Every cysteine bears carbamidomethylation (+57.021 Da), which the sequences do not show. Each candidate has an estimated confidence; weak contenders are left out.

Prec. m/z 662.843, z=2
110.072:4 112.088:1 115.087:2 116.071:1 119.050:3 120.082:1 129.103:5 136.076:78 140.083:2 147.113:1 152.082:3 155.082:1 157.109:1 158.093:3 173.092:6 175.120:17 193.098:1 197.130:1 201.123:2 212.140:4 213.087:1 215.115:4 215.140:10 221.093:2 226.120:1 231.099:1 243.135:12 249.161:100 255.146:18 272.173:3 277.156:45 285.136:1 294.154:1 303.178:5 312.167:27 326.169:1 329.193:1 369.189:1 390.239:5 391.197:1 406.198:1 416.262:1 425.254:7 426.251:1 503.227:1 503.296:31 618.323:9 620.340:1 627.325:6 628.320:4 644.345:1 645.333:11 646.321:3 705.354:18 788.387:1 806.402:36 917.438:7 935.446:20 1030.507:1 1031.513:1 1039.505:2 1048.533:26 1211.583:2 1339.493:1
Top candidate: LYLETSDSLQR
How sure: 0.99
Theoretical neutral mass: 1323.6670 Da
Matched intensity: 76%
Bonds covered: 10 of 10
Protein: Tubby-related protein 2 (TULP2, O00295)
Protein positions: 307-317
Neutral mass: 1323.671 Da
Residues the ladder does not order: none
Annotated peaks: a2 249.16, immonium Y 136.08, b2 277.16, y7 806.40, y4 503.30, y9 1048.53, y8 935.45, y6 705.35, y1 175.12, int(LE) 243.14, int(LE-CO) 215.14, y5 618.32, y8-H2O 917.44, b3 390.24, y2 303.18, y1-NH3 158.09, y10 1211.58, int(SL) 201.12, y9-NH3 1031.51, int(ET-H2O) 213.09, y7-H2O 788.39, int(ET) 231.10, y3 416.26, int(YLE) 406.20, immonium R-NH3 112.09, y9-H2O 1030.51, y1-H2O 157.11

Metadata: Derived from Homo sapiens. How were the ions fragmented? By HCD.